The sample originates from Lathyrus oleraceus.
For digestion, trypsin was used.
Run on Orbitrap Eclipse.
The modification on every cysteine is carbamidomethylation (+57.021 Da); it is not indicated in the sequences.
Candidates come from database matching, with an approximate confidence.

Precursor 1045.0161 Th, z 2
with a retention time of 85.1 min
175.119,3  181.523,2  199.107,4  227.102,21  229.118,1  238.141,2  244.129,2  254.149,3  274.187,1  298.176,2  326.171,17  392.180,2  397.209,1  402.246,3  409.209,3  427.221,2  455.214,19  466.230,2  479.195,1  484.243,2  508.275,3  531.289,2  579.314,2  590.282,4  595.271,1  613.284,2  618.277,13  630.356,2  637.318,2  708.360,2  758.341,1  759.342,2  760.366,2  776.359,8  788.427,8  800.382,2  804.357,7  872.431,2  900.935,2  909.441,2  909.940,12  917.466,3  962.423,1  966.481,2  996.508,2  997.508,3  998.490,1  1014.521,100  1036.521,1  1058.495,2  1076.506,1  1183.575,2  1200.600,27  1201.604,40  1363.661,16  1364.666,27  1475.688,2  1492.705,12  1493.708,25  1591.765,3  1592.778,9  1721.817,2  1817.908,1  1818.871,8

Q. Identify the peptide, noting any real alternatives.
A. ASIPEVEYWPEGTVEQVR 99%

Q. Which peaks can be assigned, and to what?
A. {"175.12": "y1", "199.11": "int PE-CO", "227.10": "int PE", "229.12": "int EV", "254.15": "b3-H2O", "274.19": "y2", "298.18": "int SIP", "326.17": "int PEV", "392.18": "int VEY", "402.25": "y3", "427.22": "int SIPE", "455.21": "int PEVE", "479.20": "int EYW", "484.24": "int PEGTV", "531.29": "y4", "579.31": "b6-H2O", "613.28": "int PEGTVE", "618.28": "int PEVEY", "630.36": "y5", "708.36": "b7-H2O", "788.43": "y7", "804.36": "int PEVEYW", "909.44": "y15++", "917.47": "y8", "996.51": "y9-H2O", "1014.52": "y9", "1183.58": "y10-NH3", "1200.60": "y10", "1201.60": "y10 13C", "1363.66": "y11", "1475.69": "y12-NH3", "1492.71": "y12", "1591.77": "y13"}

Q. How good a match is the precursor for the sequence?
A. Calculation gives m/z 1045.0155, hence an error of +0.6 ppm.

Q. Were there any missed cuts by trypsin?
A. Zero.

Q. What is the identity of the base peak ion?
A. That's y9 at m/z 1014.521, in other words the last 9 residues (PEGTVEQVR), charge 1+.